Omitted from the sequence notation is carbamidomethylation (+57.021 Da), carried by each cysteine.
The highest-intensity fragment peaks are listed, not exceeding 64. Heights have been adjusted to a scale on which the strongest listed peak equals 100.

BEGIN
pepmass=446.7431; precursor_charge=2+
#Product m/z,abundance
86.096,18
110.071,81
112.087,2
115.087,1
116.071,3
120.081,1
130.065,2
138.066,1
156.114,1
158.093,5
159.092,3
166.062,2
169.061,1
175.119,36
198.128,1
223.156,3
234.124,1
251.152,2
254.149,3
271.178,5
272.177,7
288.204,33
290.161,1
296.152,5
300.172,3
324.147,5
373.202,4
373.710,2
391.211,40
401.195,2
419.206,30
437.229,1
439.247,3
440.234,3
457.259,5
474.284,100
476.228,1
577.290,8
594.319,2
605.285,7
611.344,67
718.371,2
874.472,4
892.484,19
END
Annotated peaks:
175.119 y1 +R
288.204 y2 +L
474.284 y3 +W
611.344 y4 +H
169.061 b2 +[Gln->pyro-Glu]-QG
419.206 b4 +LH
605.285 b5 +W
718.371 b6 +L
158.093 y1-NH3
271.178 y2-NH3
457.259 y3-NH3
594.319 y4-NH3
401.195 b4-H2O
254.149 a3
391.211 a4
577.290 a5
892.484 p
223.156 int LH-CO
251.152 int LH
272.177 int WL-CO
296.152 int HW-CO
300.172 int WL
324.147 int HW
437.229 int LHW
86.096 imm(L/I)
110.071 imm(H)
112.087 imm(R-NH3)
159.092 imm(W)
ID: [Gln->pyro-Glu]-QGLHWLR (99%)
Calculated monoisotopic mass: 891.4715 Da
Precursor error: +0.1 ppm
Backbone bonds with an ion: 5 of 6
Precursor neutral mass: 891.472 Da

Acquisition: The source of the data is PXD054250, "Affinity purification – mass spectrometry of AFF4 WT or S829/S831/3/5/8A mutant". Organism: Homo sapiens. Recorded for this sample: strain: HEK293T; material: cells; treatment: insulin; dose: 100 nM; time: 30 min; extract: anti-FLAG immunoprecipitation. Digestion was done with trypsin. The instrument was Orbitrap Fusion Lumos. Charge deconvolution was applied to those fragments whose charge was readable.